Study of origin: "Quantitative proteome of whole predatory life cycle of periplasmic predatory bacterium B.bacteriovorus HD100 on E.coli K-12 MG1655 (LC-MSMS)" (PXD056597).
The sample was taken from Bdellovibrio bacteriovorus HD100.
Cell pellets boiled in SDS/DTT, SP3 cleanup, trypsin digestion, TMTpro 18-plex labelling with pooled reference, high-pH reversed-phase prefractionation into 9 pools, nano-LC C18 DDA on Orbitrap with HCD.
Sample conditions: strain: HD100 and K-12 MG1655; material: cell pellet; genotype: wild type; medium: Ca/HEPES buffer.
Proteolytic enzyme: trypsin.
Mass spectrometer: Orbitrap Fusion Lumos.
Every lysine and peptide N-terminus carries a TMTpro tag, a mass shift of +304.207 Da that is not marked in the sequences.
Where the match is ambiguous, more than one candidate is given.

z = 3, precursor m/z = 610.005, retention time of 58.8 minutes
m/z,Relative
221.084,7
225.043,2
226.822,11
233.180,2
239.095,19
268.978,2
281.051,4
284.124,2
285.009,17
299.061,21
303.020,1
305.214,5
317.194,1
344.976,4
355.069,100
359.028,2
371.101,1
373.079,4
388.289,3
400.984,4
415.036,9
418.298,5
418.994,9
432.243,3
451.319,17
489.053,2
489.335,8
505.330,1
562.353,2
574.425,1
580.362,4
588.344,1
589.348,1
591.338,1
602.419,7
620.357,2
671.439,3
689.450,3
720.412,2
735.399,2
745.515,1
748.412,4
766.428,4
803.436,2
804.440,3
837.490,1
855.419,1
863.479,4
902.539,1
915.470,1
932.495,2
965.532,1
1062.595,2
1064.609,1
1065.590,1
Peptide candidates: {"LAISM(ox)EPGEEK": "99%"}
Mods: oxidation on M5 | Chemical formula: C67[13C]14H136N14[15N]4O26S | Monoisotopic mass: 1826.9945 Da | Source protein: Type II secretion system protein GspH (Bd1590, Q6MMN6) | Protein's organism: Bdellovibrio bacteriovorus | Order not fixed by the main ion series: M5-E6, G8-E9
Marked peaks:
internal EPG: 284.124
whole tag: 305.214
b1: 418.298
y5(2+): 432.243
y1: 451.319
b2: 489.335
y2-18: 562.353
a3: 574.425
y2: 580.362
b3: 602.419
b4-18: 671.439
b4: 689.450
y4-18: 748.412
y4: 766.428
y5: 863.479
b6: 965.532